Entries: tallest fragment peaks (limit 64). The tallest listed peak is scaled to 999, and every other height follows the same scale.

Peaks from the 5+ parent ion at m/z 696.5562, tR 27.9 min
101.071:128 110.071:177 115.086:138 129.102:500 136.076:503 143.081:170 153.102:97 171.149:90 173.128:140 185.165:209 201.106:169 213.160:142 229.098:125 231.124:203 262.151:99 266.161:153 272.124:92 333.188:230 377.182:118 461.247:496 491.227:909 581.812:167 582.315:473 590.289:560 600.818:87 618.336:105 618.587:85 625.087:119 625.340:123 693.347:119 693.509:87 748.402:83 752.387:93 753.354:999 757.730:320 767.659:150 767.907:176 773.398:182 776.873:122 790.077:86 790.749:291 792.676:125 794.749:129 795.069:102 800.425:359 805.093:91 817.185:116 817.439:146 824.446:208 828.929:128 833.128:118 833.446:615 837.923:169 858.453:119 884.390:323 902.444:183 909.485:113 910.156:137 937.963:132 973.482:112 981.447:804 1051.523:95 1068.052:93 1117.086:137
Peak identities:
* 262.15 = y2
* 333.19 = y3
* 461.25 = y4
* 231.12 = y4^2
* 590.29 = y5
* 884.39 = y7
* 981.45 = y8
* 491.23 = y8^2
* 266.16 = b2
* 753.35 = b6
* 377.18 = b6^2
* 1051.52 = b9
* 776.87 = b13^2
* 757.73 = b19^3
* 800.43 = b20^3
* 833.45 = b21^3
* 909.49 = b23^3
* 581.81 = b10-NH3^2
* 185.17 = int. VL-CO
* 213.16 = int. VL
* 101.07 = Imm-Q
* 110.07 = Imm-H
* 136.08 = Imm-Y
What it could be:
1. KHWEATVAQKEEDLQKHVLQVPMYEQASR, probability 90%
PTMs: none; Elemental formula: C153H240N44O47S; Precursor mass error: -0.5 ppm; Intensity explained: 57%; Protein's organism: Akkermansia muciniphila; Observed mass: 3477.745 Da; Stretches of unproven order: K1-H2, W3-T6, V7-Q9, K10-D13, L14-L19, S28-R29

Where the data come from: The biological material was derived from Akkermansia muciniphila ATCC BAA-835. Sample details: strain: MucT (ATCC BAA-835); material: cells; medium: basal medium; treatment: vehicle control; time: 21 h. The protein sample was treated with trypsin for digestion. Acquired on Orbitrap Exploris 480 with HCD.